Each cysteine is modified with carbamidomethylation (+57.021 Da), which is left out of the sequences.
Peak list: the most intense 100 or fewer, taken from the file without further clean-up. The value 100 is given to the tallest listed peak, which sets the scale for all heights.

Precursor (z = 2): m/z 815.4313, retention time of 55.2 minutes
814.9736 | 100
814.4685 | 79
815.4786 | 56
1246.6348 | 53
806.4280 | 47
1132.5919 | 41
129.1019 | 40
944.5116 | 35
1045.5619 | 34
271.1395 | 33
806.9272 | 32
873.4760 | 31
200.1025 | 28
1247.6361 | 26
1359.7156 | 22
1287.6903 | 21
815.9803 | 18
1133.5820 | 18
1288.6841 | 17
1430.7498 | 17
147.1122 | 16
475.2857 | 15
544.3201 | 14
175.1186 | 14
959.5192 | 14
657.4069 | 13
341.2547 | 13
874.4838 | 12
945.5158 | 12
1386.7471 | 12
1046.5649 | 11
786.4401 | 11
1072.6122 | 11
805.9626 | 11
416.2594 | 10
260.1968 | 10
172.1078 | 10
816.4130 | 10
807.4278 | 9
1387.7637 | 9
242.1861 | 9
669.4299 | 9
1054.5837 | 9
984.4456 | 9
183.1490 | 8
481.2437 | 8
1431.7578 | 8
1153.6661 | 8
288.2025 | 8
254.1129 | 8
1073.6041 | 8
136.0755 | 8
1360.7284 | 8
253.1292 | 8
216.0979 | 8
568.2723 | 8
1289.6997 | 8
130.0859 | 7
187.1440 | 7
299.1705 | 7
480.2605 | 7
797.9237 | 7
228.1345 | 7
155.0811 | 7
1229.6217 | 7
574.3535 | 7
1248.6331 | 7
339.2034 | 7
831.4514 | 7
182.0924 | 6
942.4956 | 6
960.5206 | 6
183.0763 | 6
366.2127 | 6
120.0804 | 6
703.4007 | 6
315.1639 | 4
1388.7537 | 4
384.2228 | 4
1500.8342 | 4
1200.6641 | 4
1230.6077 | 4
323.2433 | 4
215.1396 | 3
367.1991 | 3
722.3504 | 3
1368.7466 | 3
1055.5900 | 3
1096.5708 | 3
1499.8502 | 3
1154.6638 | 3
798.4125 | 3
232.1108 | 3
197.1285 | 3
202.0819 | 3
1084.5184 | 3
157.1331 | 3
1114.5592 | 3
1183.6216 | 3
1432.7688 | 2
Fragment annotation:
175.1186  y1+ +R
288.2025  y2+ +L
416.2594  y3+ +Q
544.3201  y4+ +Q
657.4069  y5+ +L
786.4401  y6+ +E
873.4760  y7+ +S
944.5116  y8+ +A
1045.5619  y9+ +T
1132.5919  y10+ +S
1246.6348  y11+ +N
1359.7156  y12+ +L
1430.7498  y13+ +A
200.1025  b2+ +QA
271.1395  b3+ +A
384.2228  b4+ +L
182.0924  b2-H2O+
183.0763  b2-NH3+
253.1292  b3-H2O+
254.1129  b3-NH3+
366.2127  b4-H2O+
367.1991  b4-NH3+
480.2605  b5-H2O+
481.2437  b5-NH3+
568.2723  b6-NH3+
172.1078  a2+
806.4280  prec-H2O++
202.0819  internal NS
228.1345  internal LN
299.1705  internal ALN
315.1639  internal LNS
806.9272  prec-H2O++ isotope
807.4278  prec-H2O++ 2nd isotope
874.4838  y7+ isotope
945.5158  y8+ isotope
1046.5649  y9+ isotope
1247.6361  y11+ isotope
1248.6331  y11+ 2nd isotope
1360.7284  y12+ isotope
1431.7578  y13+ isotope
1432.7688  y13+ 2nd isotope
Likeliest peptide: QAALNSTASELQQLR
Conf.: 99%
Modifications: none
Elemental formula: C67H116N22O25
Calculated mass: 1628.8482 Da
Explained intensity: 48%
Bond coverage: 13 of 14
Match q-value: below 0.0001
Another precursor seems to contribute: KLVSQLQQEVSQLK [z=2] - y1+ 147.1122, b2+ 242.1861, y2+ 260.1968, b3+ 341.2547, y4+ 475.2857, y5+ 574.3535, b6+ 669.4299, y6+ 703.4007, y7+ 831.4514, y8+ 959.5192, b9+ 1054.5837, y11+ 1287.6903, b12+ 1368.7466, y12+ 1386.7471

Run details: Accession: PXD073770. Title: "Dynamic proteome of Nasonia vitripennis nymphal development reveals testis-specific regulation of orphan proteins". organism=Nasonia vitripennis. The digestion used trypsin. The instrument was Q Exactive HF.